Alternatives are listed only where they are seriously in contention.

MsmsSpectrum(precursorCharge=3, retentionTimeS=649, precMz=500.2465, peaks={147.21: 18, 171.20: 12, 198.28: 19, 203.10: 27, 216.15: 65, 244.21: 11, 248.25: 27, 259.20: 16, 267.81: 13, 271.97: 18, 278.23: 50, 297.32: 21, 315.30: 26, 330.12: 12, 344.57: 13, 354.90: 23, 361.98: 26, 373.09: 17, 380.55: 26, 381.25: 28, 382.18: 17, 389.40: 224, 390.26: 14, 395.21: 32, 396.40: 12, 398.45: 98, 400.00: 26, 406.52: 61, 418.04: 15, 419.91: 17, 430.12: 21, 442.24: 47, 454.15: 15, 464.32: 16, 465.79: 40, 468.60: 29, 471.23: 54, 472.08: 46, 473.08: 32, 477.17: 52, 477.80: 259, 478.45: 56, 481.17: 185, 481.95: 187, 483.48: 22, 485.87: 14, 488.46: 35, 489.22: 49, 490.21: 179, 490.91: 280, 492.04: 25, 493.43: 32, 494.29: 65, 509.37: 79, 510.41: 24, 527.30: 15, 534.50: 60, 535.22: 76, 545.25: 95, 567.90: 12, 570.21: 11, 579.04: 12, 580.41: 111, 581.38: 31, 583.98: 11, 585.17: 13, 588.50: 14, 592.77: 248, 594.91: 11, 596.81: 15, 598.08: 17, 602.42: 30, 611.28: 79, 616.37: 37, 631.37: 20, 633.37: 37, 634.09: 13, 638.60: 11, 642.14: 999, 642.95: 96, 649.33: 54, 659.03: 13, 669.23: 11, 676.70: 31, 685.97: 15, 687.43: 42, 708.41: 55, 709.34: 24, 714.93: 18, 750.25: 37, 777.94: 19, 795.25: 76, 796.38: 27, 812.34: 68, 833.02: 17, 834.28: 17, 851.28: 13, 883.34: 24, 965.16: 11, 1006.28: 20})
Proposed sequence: SKVDDAAYN(+0.98)KQMK
How sure: 0.95
Modified residues: deamidation on N9 | Calculated monoisotopic mass: 1497.7133 Da | Error: +2.9 ppm | Intensity explained: 40% | Cleavages seen: 8 of 12 | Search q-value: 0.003 | Source protein: Lipoprotein, FMN-binding protein (lp_1070, F9UMN8) | Precursor neutral mass: 1497.718 Da | Order taken from the database: S1-K2, N9-Q11, M12-K13
Fragment assignments: 278.23 y_2, 649.33 y_5, 812.34 y_6, 883.34 y_7, 442.24 y_7++, 477.80 y_8++, 535.22 y_9++, 592.77 y_10++, 642.14 y_11++, 216.15 b_2, 315.30 b_3, 545.25 b_5, 616.37 b_6, 687.43 b_7, 611.28 b_11++, 631.37 y_5-H2O

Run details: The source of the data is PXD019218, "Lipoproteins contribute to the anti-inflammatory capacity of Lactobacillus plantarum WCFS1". The sample under study is from Lactiplantibacillus plantarum WCFS1. Sample details: strain: WCFS1; material: culture supernatant proteins; medium: chemically defined medium; extract: TCA precipitation, SDS-PAGE gel slices; genotype: lgt deletion mutant; fraction: gel slice 5. Digestion: trypsin. Precursors were fragmented using CID; instrument: LTQ Orbitrap. The fragment scans are low resolution (about ±0.5 m/z).